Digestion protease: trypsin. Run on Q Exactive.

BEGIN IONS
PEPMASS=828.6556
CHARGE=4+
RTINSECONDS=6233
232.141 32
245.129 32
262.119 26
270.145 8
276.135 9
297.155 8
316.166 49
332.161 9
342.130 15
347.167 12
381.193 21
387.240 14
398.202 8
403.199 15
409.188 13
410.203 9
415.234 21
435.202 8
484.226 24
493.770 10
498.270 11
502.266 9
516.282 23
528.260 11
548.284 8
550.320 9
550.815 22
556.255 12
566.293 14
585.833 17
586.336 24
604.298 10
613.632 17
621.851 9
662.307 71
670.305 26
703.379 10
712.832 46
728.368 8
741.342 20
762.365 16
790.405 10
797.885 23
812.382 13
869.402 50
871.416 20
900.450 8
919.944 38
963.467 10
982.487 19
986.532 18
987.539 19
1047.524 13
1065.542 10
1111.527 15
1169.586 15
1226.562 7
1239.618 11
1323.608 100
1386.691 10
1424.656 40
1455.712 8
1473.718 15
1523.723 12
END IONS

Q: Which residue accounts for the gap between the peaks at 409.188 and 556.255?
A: The interval measures 147.067 and matches phenylalanine (F), residue mass 147.068.

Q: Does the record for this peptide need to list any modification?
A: No reportable modification.

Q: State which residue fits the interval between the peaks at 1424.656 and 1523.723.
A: It works out to 99.067, which fits valine (V) (residue mass 99.068).

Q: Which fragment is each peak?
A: {"232.141": "y2", "245.129": "internal PF", "262.119": "b3", "270.145": "internal PAT", "276.135": "internal FQ", "316.166": "internal PFA", "332.161": "internal FSP", "342.130": "internal PDE", "347.167": "y3", "381.193": "a4", "409.188": "b4", "415.234": "internal PFAV", "435.202": "y8²⁺", "484.226": "y4", "528.260": "a5", "556.255": "b5", "613.632": "y17³⁺", "662.307": "y12²⁺", "670.305": "y5", "712.832": "y13²⁺", "741.342": "y6", "762.365": "y14²⁺", "797.885": "y15²⁺", "812.382": "y7", "869.402": "y8", "871.416": "y16²⁺", "919.944": "y17²⁺", "963.467": "y18²⁺", "982.487": "y9", "1111.527": "y10", "1226.562": "y11", "1239.618": "b12", "1323.608": "y12", "1386.691": "b13", "1424.656": "y13", "1455.712": "b14-H2O", "1473.718": "b14", "1523.723": "y14"}

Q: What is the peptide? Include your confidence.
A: GFGFFQSKPATAFSPFAVTPDELGAAWHDGR (99%)
Another precursor seems to contribute: MTGLLTQVAALAAAPAPAQTPASATAS/3 at m/z 827.78, with b4 403.199, b5 516.282, y7 604.298, b10 986.532, y13 1169.586